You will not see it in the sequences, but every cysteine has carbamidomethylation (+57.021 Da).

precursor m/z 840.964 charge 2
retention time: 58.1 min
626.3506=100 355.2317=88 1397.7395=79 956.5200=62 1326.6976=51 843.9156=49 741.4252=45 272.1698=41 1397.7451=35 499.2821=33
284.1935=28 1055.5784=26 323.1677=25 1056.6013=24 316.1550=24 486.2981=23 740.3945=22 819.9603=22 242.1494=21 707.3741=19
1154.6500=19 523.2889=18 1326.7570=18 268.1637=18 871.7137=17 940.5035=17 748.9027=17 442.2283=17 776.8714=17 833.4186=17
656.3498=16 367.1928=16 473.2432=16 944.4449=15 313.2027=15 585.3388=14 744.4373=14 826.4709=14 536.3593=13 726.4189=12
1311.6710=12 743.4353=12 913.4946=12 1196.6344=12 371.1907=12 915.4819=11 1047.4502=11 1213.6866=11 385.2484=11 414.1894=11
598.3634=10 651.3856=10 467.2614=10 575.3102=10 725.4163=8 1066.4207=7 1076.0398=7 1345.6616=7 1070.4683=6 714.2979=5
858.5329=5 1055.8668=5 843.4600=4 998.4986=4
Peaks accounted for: y2 = 272.1698, y3 = 385.2484, y4 = 486.2981, y7 = 741.4252, y9 = 956.5200, y10 = 1055.5784, y11 = 1154.6500, y13 = 1326.6976, y14 = 1397.7395, y15²⁺ = 748.9027, b3 = 284.1935, b4 = 355.2317, b7 = 626.3506, b8 = 725.4163, b9 = 826.4709, b10 = 940.5035, y15-NH3²⁺ = 740.3945, internal-N(+0.98)GVV = 371.1907
Candidate peptides:
  AIVAN(+0.98)GVVTNPSATLPR	probable, 95%
PTMs: deamidation on N5
Molecular formula: C73H125N21O24
Backbone bonds with an ion: 11 of 16
Protein: TonB-linked outer membrane protein, SusC/RagA family (SAMN05444388_11728, A0A1M5VF23)
Species: Flavobacterium johnsoniae
Neutral mass: 1679.913 Da
Residues the ladder does not order: A1-I2, N5-G6, P11-A13, P16-R17

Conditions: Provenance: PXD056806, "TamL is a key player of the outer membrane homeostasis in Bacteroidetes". The sample was obtained from Flavobacterium johnsoniae. Conditions of this sample: medium: CYE medium. Digestion protease: trypsin. The mass spectrometer was timsTOF Pro.